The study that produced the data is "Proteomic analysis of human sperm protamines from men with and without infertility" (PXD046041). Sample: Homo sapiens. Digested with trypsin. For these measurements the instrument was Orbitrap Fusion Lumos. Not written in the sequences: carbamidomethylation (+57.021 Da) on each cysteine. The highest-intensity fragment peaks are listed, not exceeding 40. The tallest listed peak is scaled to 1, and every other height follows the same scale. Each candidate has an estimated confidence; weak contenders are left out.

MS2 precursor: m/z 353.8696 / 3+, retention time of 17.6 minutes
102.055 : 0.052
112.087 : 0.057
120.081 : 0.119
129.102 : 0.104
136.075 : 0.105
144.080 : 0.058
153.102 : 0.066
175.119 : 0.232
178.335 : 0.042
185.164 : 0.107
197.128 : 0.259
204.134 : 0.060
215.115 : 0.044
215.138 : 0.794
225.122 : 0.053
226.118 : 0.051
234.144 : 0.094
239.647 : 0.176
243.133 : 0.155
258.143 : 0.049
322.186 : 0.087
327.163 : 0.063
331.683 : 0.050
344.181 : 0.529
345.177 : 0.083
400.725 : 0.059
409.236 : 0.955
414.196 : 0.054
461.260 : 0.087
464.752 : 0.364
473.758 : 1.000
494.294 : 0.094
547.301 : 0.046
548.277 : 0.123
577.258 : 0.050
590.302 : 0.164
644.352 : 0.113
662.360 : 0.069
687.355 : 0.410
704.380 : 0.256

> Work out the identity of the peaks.
175.119 → y1 +R
322.186 → y2 +F
239.647 → y3²⁺ +R
704.380 → y5 +PE
409.236 → y6²⁺ +L
473.758 → y7²⁺ +E
243.133 → b2 +IE
461.260 → y3-NH3
590.302 → y4-NH3
687.355 → y5-NH3
344.181 → y5-NH3²⁺
400.725 → y6-NH3²⁺
464.752 → y7-H2O²⁺
225.122 → b2-H2O
215.138 → a2
102.055 → Imm-E
112.087 → Imm-R-NH3
120.081 → Imm-F

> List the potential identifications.
IELPERFR
Posterior probability: 99%
Other possibilities: none

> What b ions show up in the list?
b2.